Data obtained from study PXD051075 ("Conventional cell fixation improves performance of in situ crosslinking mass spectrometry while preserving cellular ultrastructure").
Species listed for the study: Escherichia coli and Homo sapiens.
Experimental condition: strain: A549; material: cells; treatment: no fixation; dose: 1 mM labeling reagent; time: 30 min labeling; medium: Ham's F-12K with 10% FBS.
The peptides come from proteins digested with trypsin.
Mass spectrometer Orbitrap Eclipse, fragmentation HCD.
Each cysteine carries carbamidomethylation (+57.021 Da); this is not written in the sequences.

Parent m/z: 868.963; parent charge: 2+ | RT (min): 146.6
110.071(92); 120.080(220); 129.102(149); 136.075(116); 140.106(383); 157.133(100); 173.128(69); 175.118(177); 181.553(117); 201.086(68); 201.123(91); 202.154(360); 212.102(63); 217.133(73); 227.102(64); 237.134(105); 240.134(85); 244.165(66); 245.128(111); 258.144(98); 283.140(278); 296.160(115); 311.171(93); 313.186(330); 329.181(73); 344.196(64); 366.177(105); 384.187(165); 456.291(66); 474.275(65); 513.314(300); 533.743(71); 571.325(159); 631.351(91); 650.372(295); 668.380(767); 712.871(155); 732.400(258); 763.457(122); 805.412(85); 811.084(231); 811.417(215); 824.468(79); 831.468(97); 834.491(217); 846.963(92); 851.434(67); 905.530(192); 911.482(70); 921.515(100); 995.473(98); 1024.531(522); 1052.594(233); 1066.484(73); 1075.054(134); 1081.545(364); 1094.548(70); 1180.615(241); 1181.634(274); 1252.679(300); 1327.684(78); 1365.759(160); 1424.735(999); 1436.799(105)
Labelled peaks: 120.080 = F immonium, 157.133 = a1, 175.118 = y1, 296.160 = b2-NH3, 313.186 = b2, 344.196 = int. PFV, 712.871 = y12++, 921.515 = y8, 1081.545 = y9, 1180.615 = y10, 1327.684 = y11, 1424.735 = y12
Interpretation: K[Propionyl]QPFVCSSLLQFAR
Assignment confidence: 0.80
Could also be: anything else (prob. 0.20)